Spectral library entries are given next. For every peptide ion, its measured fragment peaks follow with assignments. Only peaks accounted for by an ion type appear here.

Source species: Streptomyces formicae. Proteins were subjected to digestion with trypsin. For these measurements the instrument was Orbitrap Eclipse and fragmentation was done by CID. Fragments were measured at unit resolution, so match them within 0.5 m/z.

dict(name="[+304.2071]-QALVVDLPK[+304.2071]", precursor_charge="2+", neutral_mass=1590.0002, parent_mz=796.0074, mass_to_charge=np.array([433.18, 451.38, 504.35, 548.40, 549.39, 617.57, 661.53, 716.49, 776.50, 787.24, 815.57, 875.58, 876.62, 930.55, 931.54, 974.65, 1043.68, 1044.65, 1087.76, 1158.75]), y=np.array([21, 32, 18, 100, 5, 15, 69, 44, 31, 15, 25, 43, 8, 94, 14, 22, 81, 6, 18, 21]), assignment=["b1", "y1", "b2", "y2", "y2 iso1", "b3", "y3", "b4", "y4", "p-H2O^2", "b5", "y5", "y5 iso1", "b6", "b6 iso1", "y6", "b7", "b7 iso1", "y7", "y8"])
Estimated confidence: near certain

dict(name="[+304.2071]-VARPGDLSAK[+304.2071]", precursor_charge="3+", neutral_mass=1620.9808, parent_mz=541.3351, mass_to_charge=np.array([404.22, 450.76, 451.32, 452.31, 475.29, 522.37, 535.40, 609.40, 609.95, 614.44, 722.54, 723.39, 991.64]), y=np.array([5, 100, 37, 5, 5, 15, 17, 14, 5, 10, 56, 7, 6]), assignment=["b1", "b6^2", "y1", "y1 iso1", "b2", "y2", "p-H2O^3", "y3", "y9^2", "b3-NH3", "y4", "y4 iso1", "y7"])
Estimated confidence: near certain

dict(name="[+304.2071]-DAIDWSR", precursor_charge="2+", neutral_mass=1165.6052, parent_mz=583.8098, mass_to_charge=np.array([245.10, 420.26, 448.24, 491.28, 574.79, 604.35, 719.40, 720.30, 747.37, 748.23, 905.48, 992.49]), y=np.array([2, 21, 89, 2, 13, 6, 100, 4, 26, 1, 6, 7]), assignment=["y2-NH3", "b1", "y3", "b2", "p-H2O^2", "b3", "b4", "b4 iso1", "y6", "y6 iso1", "b5", "b6"])
Estimated confidence: near certain

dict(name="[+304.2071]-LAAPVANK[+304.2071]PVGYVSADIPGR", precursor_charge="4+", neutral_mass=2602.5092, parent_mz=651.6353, mass_to_charge=np.array([329.15, 442.24, 557.31, 560.37, 615.85, 628.25, 687.41, 715.42, 716.36, 756.46, 814.00, 814.48, 827.63, 889.00, 895.61, 1034.45, 1230.65, 1231.54]), y=np.array([26, 7, 17, 16, 42, 7, 100, 39, 10, 8, 10, 13, 4, 5, 17, 7, 25, 9]), assignment=["y3", "y4", "y5", "b3", "y12^2", "y6", "b8^2", "y7", "y7 iso1", "b5", "b11^2", "y8", "b6", "y14^2", "b12^2", "y10", "y12", "y12 iso1"])
Estimated confidence: near certain

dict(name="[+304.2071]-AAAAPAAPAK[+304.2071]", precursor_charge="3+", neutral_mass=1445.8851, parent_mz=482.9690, mass_to_charge=np.array([310.19, 343.67, 345.68, 379.20, 414.72, 429.78, 451.30, 452.27, 463.28, 465.15, 476.95, 522.32, 523.37, 589.32, 619.39, 620.38, 757.45, 828.53, 829.47]), y=np.array([84, 2, 8, 41, 100, 9, 9, 2, 6, 2, 2, 6, 2, 11, 76, 15, 5, 32, 10]), assignment=["y3^2", "b5^2", "y4^2", "b6^2", "b7^2", "y6^2", "y1", "y1 iso1", "b8^2", "y7^2", "p-H2O^3", "y2", "y2 iso1", "b4", "y3", "y3 iso1", "b6", "b7", "b7 iso1"])
Estimated confidence: near certain